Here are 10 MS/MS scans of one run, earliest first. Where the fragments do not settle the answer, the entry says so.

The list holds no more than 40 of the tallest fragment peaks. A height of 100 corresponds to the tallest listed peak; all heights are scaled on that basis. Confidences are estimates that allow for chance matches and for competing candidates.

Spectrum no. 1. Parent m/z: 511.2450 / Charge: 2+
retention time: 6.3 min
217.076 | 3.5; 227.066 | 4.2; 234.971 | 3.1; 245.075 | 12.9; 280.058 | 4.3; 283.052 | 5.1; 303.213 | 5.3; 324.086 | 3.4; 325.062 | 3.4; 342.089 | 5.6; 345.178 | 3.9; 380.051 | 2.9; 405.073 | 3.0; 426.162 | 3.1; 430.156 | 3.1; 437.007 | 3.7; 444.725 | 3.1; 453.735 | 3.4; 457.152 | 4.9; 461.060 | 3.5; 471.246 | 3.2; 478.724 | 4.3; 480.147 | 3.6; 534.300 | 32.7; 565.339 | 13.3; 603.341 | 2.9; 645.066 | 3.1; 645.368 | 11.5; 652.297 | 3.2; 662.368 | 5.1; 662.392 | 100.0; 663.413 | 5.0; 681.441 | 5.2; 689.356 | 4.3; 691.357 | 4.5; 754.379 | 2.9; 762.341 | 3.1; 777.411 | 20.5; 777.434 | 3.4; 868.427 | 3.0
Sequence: DEDPYVRK
How sure: 99%
Elemental formula: C44H68N12O16
Interpreted peaks: 303.213 y_2 | 565.339 y_4 | 662.392 y_5 | 777.434 y_6 | 453.735 y_7 2+ | 245.075 b_2 | 457.152 b_4 | 645.368 y_5-NH3 | 444.725 y_7-H2O 2+ | 227.066 b_2-H2O | 342.089 b_3-H2O | 217.076 a_2

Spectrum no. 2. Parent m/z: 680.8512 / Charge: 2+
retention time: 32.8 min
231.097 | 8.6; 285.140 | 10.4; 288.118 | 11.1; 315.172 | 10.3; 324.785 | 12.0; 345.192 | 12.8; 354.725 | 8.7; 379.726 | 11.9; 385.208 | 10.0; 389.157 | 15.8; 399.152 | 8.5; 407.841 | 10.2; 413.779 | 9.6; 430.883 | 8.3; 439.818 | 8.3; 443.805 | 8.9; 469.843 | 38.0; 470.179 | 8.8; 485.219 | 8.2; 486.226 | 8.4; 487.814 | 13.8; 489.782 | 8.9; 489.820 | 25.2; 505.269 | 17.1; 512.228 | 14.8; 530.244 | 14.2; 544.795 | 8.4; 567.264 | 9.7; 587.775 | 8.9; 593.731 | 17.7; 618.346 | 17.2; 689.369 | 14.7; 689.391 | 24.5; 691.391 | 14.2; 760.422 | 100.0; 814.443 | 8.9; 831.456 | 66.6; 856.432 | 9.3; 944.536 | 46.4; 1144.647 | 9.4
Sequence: SEAELAAALSDKR
How sure: 99%
Elemental formula: C56H97N17O22
Species: Bos taurus
Interpreted peaks: 505.269 y_4 | 618.346 y_5 | 689.391 y_6 | 345.192 y_6 2+ | 760.422 y_7 | 831.456 y_8 | 944.536 y_9 | 1144.647 y_11 | 288.118 b_3 | 530.244 b_5 | 856.432 b_9 | 814.443 y_8-NH3 | 399.152 b_4-H2O | 512.228 b_5-H2O | 385.208 AELA internal

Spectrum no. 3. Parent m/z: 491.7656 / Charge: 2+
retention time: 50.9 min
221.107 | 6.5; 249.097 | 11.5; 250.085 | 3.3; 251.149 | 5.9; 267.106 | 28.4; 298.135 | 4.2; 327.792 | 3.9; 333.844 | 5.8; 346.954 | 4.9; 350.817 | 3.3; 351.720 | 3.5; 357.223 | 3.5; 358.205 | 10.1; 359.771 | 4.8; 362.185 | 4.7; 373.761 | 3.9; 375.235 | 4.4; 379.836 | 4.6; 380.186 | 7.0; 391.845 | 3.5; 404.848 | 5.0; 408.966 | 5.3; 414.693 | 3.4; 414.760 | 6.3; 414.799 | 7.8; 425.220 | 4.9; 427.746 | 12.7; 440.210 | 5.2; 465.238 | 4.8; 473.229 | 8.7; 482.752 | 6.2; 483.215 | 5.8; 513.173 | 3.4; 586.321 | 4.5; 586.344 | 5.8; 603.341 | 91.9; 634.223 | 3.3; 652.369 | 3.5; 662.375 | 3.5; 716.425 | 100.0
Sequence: EHLQEKAK
How sure: 60%
Also possible: none of these (prob. 40%)
Interpreted peaks: 603.341 y_5 | 716.425 y_6 | 267.106 b_2 | 380.186 b_3 | 586.321 y_5-NH3 | 249.097 b_2-H2O | 362.185 b_3-H2O | 251.149 HL internal

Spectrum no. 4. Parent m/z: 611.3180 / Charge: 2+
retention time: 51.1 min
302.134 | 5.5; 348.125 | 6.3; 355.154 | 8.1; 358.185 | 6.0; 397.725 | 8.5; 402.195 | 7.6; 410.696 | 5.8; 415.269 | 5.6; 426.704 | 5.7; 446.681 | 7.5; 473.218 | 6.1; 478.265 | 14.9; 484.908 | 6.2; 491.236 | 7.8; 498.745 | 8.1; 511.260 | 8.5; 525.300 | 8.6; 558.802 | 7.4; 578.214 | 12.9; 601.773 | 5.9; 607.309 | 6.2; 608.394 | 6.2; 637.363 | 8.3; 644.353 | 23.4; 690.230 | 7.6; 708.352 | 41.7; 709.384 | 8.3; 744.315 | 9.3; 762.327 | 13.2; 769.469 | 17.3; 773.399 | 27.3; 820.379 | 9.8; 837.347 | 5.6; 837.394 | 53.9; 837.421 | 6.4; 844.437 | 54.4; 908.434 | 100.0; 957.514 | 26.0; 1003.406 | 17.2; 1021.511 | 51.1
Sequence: SILAETEAM[+15.9949]LK
How sure: 99%
Elemental formula: C52H92N12O19S
Species: Bos taurus
Interpreted peaks: 478.265 y_4 | 607.309 y_5 | 708.352 y_6 | 837.394 y_7 | 908.434 y_8 | 1021.511 y_9 | 511.260 y_9 2+ | 644.353 y_6-CH4SO | 773.399 y_7-CH4SO | 844.437 y_8-CH4SO | 957.514 y_9-CH4SO | 558.802 y_10-H2O 2+

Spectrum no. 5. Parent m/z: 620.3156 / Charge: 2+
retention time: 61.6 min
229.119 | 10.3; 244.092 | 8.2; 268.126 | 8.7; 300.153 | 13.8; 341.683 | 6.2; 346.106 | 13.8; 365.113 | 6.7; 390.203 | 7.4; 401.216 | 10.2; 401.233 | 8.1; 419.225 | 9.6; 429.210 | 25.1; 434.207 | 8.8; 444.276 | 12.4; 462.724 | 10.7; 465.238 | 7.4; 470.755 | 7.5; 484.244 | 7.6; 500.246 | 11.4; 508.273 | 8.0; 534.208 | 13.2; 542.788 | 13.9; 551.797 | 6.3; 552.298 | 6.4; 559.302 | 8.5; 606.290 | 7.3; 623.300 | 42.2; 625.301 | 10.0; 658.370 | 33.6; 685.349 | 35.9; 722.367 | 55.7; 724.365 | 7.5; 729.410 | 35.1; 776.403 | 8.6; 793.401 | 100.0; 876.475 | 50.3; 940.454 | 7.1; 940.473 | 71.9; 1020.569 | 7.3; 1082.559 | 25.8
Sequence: EGIFAVDTM[+15.9949]LK
How sure: 99%
Elemental formula: C55H90N12O18S
Species: Bos taurus
Interpreted peaks: 508.273 y_4 | 623.300 y_5 | 722.367 y_6 | 793.401 y_7 | 940.473 y_8 | 300.153 b_3 | 390.203 y_3-NH3 | 444.276 y_4-CH4SO | 559.302 y_5-CH4SO | 658.370 y_6-CH4SO | 729.410 y_7-CH4SO | 876.475 y_8-CH4SO | 429.210 b_4-H2O | 500.246 b_5-H2O

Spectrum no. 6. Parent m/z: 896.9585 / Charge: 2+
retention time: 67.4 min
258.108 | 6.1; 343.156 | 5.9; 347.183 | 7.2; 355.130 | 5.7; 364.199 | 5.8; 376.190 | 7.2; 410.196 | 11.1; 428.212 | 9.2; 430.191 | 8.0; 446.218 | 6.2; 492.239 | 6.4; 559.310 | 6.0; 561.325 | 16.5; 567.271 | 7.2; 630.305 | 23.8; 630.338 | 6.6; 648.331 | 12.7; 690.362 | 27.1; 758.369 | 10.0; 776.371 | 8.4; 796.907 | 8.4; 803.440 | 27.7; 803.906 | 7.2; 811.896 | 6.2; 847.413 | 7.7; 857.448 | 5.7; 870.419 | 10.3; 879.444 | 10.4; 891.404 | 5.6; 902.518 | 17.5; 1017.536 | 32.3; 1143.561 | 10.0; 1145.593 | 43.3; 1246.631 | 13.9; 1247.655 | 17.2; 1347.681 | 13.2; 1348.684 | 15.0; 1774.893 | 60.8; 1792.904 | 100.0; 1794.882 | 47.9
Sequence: VSSTATTQDVLETLAEK
How sure: 99%
Elemental formula: C75H129N19O31
Species: Bos taurus
Interpreted peaks: 347.183 y_3 | 561.325 y_5 | 690.362 y_6 | 803.440 y_7 | 902.518 y_8 | 1017.536 y_9 | 1145.593 y_10 | 1246.631 y_11 | 1347.681 y_12 | 803.906 y_15 2+ | 847.413 y_16 2+ | 446.218 b_5 | 648.331 b_7 | 776.371 b_8 | 891.404 b_9 | 428.212 b_5-H2O | 630.305 b_7-H2O | 758.369 b_8-H2O | 1792.904 parent | 343.156 QDV internal | 1348.684 y_12 13C

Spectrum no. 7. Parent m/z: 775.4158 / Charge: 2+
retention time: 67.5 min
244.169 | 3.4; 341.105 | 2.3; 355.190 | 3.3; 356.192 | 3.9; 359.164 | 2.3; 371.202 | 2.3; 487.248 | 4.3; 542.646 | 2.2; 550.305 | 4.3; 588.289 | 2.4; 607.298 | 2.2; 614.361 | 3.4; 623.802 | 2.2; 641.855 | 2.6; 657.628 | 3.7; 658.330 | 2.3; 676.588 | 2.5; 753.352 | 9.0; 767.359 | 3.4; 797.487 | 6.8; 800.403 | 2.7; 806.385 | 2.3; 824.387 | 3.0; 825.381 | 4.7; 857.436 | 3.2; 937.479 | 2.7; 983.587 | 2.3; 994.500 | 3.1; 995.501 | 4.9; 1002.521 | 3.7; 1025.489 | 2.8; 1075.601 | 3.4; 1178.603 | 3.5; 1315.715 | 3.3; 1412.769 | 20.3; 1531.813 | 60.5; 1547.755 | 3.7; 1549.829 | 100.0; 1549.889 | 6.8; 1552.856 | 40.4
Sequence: HPELFEALGIAQPK
How sure: 99%
Elemental formula: C72H112N18O20
Species: Bos taurus
Interpreted peaks: 244.169 y_2 | 797.487 y_8 | 1315.715 y_12 | 1412.769 y_13 | 753.352 b_6 | 824.387 b_7 | 937.479 b_8 | 994.500 b_9 | 1178.603 b_11 | 355.190 y_3-NH3 | 806.385 b_7-H2O | 1549.829 parent

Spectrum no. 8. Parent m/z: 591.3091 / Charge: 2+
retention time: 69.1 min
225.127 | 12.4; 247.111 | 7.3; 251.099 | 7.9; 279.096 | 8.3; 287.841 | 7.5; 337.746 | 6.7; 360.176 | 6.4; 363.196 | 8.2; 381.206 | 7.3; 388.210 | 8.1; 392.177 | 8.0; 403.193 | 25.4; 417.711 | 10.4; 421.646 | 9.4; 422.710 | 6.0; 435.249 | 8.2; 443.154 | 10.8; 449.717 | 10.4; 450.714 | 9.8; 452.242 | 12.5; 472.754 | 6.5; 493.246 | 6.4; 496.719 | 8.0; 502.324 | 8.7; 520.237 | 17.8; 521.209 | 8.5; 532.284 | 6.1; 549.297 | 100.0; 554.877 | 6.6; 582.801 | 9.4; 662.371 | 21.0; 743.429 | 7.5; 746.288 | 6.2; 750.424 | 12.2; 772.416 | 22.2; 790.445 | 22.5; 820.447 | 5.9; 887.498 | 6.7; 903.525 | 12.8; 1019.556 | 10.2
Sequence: YDLQLPAFSK
How sure: 99%
Elemental formula: C56H84N12O16
Species: Bos taurus
Interpreted peaks: 381.206 y_3 | 452.242 y_4 | 549.297 y_5 | 662.371 y_6 | 790.445 y_7 | 903.525 y_8 | 279.096 b_2 | 392.177 b_3 | 520.237 b_4 | 363.196 y_3-H2O | 532.284 y_5-NH3 | 772.416 y_7-H2O | 251.099 a_2 | 582.801 parent-NH3 2+ | 403.193 PAFS internal

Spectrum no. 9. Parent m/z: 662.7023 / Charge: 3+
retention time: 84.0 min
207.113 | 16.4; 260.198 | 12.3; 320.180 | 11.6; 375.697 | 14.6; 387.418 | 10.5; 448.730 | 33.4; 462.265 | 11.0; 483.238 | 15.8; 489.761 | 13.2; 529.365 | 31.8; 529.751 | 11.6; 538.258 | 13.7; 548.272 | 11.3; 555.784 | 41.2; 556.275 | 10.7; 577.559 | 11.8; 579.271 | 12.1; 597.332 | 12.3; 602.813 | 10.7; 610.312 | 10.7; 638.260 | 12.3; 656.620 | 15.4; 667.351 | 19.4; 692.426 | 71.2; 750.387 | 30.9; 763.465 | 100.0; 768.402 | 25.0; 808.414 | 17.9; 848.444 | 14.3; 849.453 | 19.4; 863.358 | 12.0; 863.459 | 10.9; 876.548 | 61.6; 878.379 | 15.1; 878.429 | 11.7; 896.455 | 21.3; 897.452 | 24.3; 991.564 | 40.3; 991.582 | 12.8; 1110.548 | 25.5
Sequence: FPTHLATQVDLAYGLVLK
How sure: 99%
Elemental formula: C94H148N22O25
Species: Bos taurus
Interpreted peaks: 260.198 y_2 | 529.365 y_5 | 692.426 y_6 | 763.465 y_7 | 876.548 y_8 | 991.582 y_9 | 483.238 b_4 | 667.351 b_6 | 768.402 b_7 | 896.455 b_8 | 448.730 b_8 2+ | 1110.548 b_10 | 555.784 b_10 2+ | 750.387 b_7-H2O | 375.697 b_7-H2O 2+ | 878.429 b_8-H2O | 489.761 b_9-NH3 2+ | 897.452 b_8 13C

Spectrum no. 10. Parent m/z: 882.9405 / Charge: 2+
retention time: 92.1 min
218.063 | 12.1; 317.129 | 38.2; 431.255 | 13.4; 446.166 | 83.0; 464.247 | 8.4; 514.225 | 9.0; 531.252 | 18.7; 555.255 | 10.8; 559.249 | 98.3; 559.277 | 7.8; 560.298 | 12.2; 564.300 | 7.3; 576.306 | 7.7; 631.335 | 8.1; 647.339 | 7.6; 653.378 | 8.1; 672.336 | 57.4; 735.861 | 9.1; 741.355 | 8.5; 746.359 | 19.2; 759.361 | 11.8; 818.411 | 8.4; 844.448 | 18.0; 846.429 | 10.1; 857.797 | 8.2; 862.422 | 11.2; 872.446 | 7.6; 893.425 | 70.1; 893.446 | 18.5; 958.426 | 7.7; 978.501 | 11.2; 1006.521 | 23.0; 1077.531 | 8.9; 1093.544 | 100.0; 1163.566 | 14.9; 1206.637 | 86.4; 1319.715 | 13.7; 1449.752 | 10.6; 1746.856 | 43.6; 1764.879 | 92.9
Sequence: C[+57.0215]GVEILSLFDAENLGK
How sure: 99%
Elemental formula: C77H125N19O26S
Species: Bos taurus
Interpreted peaks: 431.255 y_4 | 560.298 y_5 | 631.335 y_6 | 746.359 y_7 | 893.446 y_8 | 1006.521 y_9 | 1093.544 y_10 | 1206.637 y_11 | 1319.715 y_12 | 218.063 b_2 | 317.129 b_3 | 446.166 b_4 | 559.249 b_5 | 672.336 b_6 | 759.361 b_7 | 872.446 b_8 | 741.355 b_7-H2O | 531.252 a_5 | 844.448 a_8 | 1764.879 parent

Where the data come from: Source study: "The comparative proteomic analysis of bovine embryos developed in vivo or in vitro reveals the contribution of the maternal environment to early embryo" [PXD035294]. The analysed material came from Bos taurus. The proteins underwent trypsin digestion. Recorded on timsTOF.